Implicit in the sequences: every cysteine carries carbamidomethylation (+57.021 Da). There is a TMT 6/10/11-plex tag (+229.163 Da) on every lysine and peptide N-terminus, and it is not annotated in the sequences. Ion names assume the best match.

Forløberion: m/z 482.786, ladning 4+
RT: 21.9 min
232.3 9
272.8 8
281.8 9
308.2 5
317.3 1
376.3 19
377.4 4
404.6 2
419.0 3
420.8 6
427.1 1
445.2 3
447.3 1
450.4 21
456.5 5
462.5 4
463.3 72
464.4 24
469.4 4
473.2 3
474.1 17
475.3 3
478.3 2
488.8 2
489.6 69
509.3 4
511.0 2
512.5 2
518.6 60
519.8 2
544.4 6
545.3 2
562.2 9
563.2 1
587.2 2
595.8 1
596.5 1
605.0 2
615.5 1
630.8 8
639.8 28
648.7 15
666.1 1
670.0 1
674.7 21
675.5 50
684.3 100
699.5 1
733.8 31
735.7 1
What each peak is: 376.3 (y1+); 463.3 (y2+); 232.3 (y2++); 562.2 (y3+); 281.8 (y3++); 511.0 (b7++); 605.0 (b9++); 648.7 (b10++); 684.3 (b11++); 733.8 (b12++); 544.4 (y3-H2O+); 639.8 (b10-NH3++ or b10-H2O++); 377.4 (y1+ iso1); 464.4 (y2+ iso1); 545.3 (y3-H2O+ iso1); 563.2 (y3+ iso1)
Best candidate: LNLEHIATSSAVSK
Confidence: 99%
Modifications: only the fixed ones
Chemical formula: C79[13C]8H148N20[15N]2O26
Theoretical neutral mass: 1927.1144 Da
Explained intensity: 51%
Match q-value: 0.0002
From protein: Vacuolar protein sorting-associated protein 35 (VPS35, Q96QK1)
Neutral mass: 1927.115 Da

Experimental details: Sample origin: Homo sapiens. The sample was digested using trypsin. These are CID spectra acquired on Orbitrap Fusion. Fragment m/z values are accurate only to about 0.5.